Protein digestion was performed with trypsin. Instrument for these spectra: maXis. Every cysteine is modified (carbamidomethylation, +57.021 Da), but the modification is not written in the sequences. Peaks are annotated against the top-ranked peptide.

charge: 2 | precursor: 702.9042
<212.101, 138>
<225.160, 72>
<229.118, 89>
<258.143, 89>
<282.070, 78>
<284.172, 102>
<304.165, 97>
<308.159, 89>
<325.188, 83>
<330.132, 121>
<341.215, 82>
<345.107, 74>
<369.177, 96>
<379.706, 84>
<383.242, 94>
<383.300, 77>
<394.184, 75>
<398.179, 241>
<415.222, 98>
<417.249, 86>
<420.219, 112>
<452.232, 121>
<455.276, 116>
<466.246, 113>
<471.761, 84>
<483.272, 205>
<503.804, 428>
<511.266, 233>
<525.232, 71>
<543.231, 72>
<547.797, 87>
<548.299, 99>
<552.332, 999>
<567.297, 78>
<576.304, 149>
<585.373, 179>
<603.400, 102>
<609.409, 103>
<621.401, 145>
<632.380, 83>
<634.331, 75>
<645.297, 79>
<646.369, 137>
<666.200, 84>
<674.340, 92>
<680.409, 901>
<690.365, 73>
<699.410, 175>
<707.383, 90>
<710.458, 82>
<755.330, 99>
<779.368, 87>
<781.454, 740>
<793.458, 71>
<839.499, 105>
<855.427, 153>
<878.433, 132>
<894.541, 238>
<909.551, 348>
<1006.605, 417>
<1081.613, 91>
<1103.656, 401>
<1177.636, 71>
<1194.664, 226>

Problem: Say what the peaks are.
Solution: 680.41 (y6); 781.45 (y7 +T); 894.54 (y8 +L); 1194.66 (y10 +NW); 325.19 (b3 +IPN); 511.27 (b4 +W); 1177.64 (y10-NH3); 308.16 (b3-NH3); 707.38 (b6-H2O); 483.27 (a4); 398.18 (int PNW)

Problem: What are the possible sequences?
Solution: IPNWLTPPLPTR [99%]

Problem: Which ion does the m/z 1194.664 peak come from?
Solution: At m/z 1194.664: y10, corresponding to the last 10 residues (NWLTPPLPTR), charge 1+.

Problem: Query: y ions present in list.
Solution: y6, y7, y8 and y10.